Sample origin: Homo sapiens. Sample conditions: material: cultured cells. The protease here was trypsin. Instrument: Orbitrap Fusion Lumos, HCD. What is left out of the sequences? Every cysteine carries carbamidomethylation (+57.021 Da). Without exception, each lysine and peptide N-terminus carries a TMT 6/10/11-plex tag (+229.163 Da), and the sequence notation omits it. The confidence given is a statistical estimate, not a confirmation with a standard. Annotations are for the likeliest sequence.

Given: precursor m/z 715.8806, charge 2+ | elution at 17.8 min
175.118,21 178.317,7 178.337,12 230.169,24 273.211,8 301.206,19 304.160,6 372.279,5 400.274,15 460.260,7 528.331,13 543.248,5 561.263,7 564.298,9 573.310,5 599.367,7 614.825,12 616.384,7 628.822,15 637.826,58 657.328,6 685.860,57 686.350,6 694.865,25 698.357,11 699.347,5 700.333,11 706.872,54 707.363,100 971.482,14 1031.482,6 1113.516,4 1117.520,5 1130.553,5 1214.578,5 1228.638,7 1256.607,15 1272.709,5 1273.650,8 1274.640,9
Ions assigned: y1 +R at 175.118, y2 +E at 304.160, y3 +R at 460.260, y8 at 1031.482, y9 +V at 1130.553, b1 +A at 301.206, b2 +V at 400.274, b3 +Q at 528.331, b4 +A at 599.367, b8 2+ at 564.298, b9 2+ +E at 628.822, y5-H2O at 699.347, y5-NH3 at 700.333, y9-NH3 at 1113.516, a1 at 273.211, a2 at 372.279, precursor-H2O 2+ at 706.872, precursor-NH3 2+ at 707.363, int QERE at 543.248, whole tag at 230.169
Likeliest peptide: AVQADQERER
Conf.: 99%
Also possible: n/a
Precursor error: -0.7 ppm; Explained intensity: 55%; Cleavages seen: 7 of 9; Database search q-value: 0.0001; Source protein: Leucine-rich repeat-containing protein 59 (LRRC59, Q96AG4); Location: 150-159; Residues whose order the peaks leave open: D5-E7